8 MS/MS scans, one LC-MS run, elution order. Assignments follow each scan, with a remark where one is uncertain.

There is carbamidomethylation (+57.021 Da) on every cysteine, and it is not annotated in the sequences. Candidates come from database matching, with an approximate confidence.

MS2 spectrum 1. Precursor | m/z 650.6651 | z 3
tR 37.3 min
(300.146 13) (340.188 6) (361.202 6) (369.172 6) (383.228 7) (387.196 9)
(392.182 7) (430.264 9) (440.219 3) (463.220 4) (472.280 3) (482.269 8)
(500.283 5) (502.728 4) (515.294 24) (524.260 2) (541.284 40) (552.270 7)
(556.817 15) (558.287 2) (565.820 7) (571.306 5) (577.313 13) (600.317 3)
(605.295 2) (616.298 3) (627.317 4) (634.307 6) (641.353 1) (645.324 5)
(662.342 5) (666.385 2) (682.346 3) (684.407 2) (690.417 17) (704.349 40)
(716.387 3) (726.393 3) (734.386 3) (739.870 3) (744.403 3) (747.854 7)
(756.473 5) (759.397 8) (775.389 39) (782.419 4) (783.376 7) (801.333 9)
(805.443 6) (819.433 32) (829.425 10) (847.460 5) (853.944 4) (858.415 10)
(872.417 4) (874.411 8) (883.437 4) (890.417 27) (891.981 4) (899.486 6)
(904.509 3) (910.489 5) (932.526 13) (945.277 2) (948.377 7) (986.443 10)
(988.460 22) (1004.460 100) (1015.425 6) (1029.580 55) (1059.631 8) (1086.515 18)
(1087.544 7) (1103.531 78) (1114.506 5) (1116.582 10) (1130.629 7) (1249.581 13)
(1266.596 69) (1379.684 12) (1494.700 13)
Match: not identified

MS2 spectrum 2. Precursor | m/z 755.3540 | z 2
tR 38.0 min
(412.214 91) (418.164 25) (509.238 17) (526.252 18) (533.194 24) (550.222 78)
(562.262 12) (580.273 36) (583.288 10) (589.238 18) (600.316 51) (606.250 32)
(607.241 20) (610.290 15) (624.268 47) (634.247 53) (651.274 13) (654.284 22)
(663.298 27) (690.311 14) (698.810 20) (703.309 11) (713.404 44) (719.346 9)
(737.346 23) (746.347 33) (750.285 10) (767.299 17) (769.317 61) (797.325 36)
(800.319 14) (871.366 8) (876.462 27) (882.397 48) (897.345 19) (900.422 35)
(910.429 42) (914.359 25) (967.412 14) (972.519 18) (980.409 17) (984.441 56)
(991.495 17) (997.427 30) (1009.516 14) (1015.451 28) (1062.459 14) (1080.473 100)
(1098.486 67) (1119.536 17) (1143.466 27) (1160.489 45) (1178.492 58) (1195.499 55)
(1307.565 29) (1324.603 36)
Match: LAFYDYIGNNPAK + an aluminium ion in place of three protons (+23.958 Da) (site open), 90%
Interpreted peaks:
y4-NH3 412.21
y10 1178.49
b10 1195.50
b5 634.25
y6 600.32
y10-H2O 1160.49
y7 713.40
p-H2O++ 746.35
a5 606.25
y9-H2O 997.43
y11-H2O 1307.57
y9 1015.45
y11++ 663.30
y8 876.46
y11-H2O++ 654.28
y12++ 698.81
y5-NH3 526.25
b8 967.41
y6-NH3 583.29

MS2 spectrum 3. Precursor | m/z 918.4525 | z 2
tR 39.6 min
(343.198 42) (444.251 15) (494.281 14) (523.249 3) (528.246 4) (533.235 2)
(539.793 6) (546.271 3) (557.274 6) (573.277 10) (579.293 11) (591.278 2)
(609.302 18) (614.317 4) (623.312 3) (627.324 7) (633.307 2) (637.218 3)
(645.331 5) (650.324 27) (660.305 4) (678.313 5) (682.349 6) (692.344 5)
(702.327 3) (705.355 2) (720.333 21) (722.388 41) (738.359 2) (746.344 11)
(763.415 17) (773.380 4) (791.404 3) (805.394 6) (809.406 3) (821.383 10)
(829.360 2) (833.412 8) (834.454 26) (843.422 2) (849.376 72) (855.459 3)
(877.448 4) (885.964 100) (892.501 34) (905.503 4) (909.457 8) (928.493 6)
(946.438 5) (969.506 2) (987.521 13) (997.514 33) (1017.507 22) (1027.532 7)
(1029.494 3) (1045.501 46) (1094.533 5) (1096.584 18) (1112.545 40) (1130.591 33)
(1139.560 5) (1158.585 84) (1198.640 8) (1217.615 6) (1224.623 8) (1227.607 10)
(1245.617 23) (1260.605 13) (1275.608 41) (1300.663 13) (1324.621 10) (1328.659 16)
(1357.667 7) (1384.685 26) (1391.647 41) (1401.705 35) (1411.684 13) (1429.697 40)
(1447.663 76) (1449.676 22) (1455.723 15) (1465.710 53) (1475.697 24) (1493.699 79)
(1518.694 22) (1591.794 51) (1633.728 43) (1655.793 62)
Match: no peptide assigned

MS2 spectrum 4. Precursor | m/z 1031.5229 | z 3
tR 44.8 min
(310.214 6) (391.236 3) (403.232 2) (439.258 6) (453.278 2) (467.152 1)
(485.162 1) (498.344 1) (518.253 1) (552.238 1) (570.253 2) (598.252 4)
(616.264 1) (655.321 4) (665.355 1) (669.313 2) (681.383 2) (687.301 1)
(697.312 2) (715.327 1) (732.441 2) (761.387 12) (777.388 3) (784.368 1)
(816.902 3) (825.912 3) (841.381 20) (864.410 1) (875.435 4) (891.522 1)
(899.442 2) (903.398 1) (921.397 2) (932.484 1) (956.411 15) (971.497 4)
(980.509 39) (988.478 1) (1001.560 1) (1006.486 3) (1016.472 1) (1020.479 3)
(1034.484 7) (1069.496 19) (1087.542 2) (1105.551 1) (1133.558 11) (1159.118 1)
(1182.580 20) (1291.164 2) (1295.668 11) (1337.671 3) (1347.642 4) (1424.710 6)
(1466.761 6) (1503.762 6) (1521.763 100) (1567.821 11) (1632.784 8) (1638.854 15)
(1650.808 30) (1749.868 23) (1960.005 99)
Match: YAAIS(+27.99)QDSGLVPIVEPEILLDGEHDIDR, 45% or YAAISQDS(+27.99)GLVPIVEPEILLDGEHDIDR, 40%
Interpreted peaks for the leading candidate:
y13 1521.76
y17 1960.01
y17++ 980.51
y14 1650.81
y15 1749.87
y7 841.38
y10 1182.58
y9 1069.50
y8 956.41
y13++ 761.39
y11 1295.67
b11 1133.56
y14-H2O 1632.78
b10 1034.48
y12 1424.71
int PIVE 439.26
y13-H2O 1503.76
int LVP 310.21
y17-H2O++ 971.50
y15++ 875.44
y5 655.32
y14++ 825.91
y14-H2O++ 816.90
a10 1006.49
y24++ 1337.67
int PEILLD 681.38
y3 403.23
b9 921.40
a11 1105.55
y4 518.25
int PIVEPE 665.36
b9-H2O 903.40
y6 784.37
b10-H2O 1016.47

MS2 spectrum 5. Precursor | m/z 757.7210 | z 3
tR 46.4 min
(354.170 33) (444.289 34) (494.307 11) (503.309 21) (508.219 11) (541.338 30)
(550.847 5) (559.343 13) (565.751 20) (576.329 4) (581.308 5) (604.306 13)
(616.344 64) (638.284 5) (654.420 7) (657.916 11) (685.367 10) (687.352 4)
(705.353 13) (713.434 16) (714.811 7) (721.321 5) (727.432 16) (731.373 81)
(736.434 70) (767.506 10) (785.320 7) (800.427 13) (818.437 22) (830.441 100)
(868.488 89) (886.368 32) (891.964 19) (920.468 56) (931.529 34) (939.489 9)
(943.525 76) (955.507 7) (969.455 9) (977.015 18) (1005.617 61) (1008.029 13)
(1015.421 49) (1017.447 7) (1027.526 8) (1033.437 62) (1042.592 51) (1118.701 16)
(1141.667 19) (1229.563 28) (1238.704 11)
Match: M(+15.99)P(+15.99)TFFETFPVVLVDGDGIVR, 70%
Interpreted peaks:
y8 830.44
y7 731.37
y9 943.53
y6 616.34
b8 1033.44
y10 1042.59
b8-H2O 1015.42
y4 444.29
b7 886.37
b10 1229.56
y11 1141.67
y12 1238.70
b6 785.32
y17++ 955.51
b6-CH4SO 721.32
int P(+15.99)TFFE 638.28

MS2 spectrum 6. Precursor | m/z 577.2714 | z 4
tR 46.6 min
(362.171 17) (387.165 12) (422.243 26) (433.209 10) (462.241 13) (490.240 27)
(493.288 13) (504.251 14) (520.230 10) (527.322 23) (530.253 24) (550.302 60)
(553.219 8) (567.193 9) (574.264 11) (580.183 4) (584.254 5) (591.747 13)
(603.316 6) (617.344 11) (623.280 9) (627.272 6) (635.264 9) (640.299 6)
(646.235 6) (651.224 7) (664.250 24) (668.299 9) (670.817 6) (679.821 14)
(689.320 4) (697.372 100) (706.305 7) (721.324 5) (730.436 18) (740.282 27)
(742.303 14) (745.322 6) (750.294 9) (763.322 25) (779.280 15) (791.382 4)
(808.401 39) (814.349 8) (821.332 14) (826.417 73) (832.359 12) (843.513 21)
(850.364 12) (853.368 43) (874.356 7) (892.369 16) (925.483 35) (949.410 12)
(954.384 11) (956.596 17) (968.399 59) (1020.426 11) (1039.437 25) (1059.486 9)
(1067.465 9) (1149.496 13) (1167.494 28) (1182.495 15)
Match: DVFAGIDPDLDAQVEFGAFQK with an aluminium ion in place of three protons (+23.958 Da); the site is not settled, 90%
Interpreted peaks:
y6 697.37
y7 826.42
y5 550.30
y7-H2O 808.40
y8 925.48
y3 422.24
b3 362.17
b11 1182.50
b7 742.30
int QVEF 504.25
b9 954.38
b4 433.21
b10 1067.47
b6 603.32
int PDLDAQ 640.30

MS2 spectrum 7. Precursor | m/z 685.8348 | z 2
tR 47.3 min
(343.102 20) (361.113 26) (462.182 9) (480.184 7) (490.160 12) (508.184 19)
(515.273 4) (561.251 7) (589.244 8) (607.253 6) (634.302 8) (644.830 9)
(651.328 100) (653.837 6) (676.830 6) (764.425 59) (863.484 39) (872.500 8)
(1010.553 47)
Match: (+27.99)-QGM(+15.99)FVIPFMTR, 40%
Interpreted peaks:
y5 651.33
y6 764.43
y8 1010.55
y7 863.48
b3 361.11
b3-H2O 343.10
b4 508.18
y5-NH3 634.30
b5-H2O 589.24
p-CH4SO++ 653.84
p-H2O++ 676.83
b5 607.25

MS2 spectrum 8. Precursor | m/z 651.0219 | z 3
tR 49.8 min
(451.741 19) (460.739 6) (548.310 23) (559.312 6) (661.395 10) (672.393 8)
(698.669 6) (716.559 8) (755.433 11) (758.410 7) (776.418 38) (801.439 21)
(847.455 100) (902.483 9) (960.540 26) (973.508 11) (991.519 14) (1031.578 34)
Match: TTLTAALTM(+15.99)ALAS(+27.99)IGSSVAK, 40%
Interpreted peaks:
y9 847.46
y8 776.42
y11 1031.58
y10 960.54
y6 548.31
b10 991.52
b10-H2O 973.51
b8-H2O 755.43
y7 661.40
b7 672.39
y8-H2O 758.41
b6 559.31

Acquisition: The biological source of the sample is Arabidopsis thaliana. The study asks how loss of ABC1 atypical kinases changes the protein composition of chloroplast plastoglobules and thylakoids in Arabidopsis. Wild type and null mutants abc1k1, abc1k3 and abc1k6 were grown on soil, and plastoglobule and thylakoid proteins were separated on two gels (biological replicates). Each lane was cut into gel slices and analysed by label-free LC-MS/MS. Sample details: strain: Col-0; time: 2.5 weeks growth; medium: soil, 16 hour photoperiod. enzyme=trypsin. Instrument used: Q Exactive.